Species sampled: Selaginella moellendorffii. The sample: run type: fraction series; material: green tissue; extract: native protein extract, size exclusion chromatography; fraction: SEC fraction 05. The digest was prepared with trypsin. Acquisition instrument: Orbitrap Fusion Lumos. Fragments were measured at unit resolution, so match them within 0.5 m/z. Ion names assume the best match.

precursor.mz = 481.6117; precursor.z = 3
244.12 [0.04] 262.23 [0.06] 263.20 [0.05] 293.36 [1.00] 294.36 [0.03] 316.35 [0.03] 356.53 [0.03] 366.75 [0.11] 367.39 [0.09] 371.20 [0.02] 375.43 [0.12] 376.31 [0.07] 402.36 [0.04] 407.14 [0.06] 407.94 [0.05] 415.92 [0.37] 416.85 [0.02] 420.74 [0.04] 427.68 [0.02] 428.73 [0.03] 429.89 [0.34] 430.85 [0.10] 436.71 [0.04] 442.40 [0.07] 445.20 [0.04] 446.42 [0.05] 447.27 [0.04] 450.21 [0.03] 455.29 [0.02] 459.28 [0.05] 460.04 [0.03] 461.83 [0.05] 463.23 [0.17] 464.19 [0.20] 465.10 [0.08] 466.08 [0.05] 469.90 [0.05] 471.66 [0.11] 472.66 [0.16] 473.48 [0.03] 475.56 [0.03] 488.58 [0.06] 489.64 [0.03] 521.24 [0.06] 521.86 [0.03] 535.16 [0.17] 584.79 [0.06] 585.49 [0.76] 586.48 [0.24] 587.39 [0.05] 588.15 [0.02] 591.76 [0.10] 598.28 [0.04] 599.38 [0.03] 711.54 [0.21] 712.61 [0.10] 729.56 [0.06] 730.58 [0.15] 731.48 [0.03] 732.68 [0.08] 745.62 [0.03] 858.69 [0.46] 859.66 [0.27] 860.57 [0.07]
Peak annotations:
293.36 → y5++
585.49 → y5+
858.69 → b7+
429.89 → b7++
859.66 → b7+ 13C
586.48 → y5+ 13C
711.54 → b6+
535.16 → b9++
375.43 → y3+
366.75 → y6++
712.61 → b6+ 13C
591.76 → b10++
732.68 → y6+
262.23 → y2+
Best hit: KPIEGWFPLLSR
Assignment confidence: confident
Alternatives: -
Chemical formula: C70H107N17O16
Calculated monoisotopic mass: 1441.8082 Da
Error: +3.5 ppm
Explained intensity: 57%
Residues the ladder does not order: K1-W6, P8-L9, S11-R12